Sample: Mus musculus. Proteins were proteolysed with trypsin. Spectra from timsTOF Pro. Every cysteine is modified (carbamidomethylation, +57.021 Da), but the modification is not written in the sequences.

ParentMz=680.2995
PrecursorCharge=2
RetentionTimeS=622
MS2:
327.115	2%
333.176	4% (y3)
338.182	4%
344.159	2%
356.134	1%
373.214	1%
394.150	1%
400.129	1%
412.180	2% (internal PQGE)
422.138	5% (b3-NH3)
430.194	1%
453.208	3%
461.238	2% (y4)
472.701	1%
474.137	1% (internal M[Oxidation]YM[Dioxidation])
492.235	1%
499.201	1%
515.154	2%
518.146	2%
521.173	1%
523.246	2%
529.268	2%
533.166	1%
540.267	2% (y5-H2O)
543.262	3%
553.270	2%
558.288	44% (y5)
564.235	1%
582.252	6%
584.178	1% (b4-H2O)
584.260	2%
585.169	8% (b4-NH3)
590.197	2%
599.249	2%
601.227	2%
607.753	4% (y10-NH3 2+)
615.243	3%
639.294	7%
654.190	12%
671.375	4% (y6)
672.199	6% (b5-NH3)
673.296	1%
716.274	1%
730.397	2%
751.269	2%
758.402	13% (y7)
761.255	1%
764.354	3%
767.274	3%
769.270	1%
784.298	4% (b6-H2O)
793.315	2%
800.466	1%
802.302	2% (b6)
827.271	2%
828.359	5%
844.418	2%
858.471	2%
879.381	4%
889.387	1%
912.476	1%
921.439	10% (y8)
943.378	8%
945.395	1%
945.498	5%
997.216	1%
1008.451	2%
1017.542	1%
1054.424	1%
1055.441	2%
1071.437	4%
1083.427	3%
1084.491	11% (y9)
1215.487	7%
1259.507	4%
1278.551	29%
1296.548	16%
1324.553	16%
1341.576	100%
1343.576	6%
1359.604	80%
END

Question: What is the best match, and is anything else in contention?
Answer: QM[Oxidation]YM[Dioxidation]SLPQGEK
Estimated confidence: 90%

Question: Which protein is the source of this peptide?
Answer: Glutamine synthetase (Glul, P15105), residues 15 to 25; the same sequence is also encoded elsewhere (other genes: 2).

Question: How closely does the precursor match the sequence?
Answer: Since the calculated m/z is 680.2996, the error works out to -0.1 ppm.

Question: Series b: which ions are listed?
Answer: b6.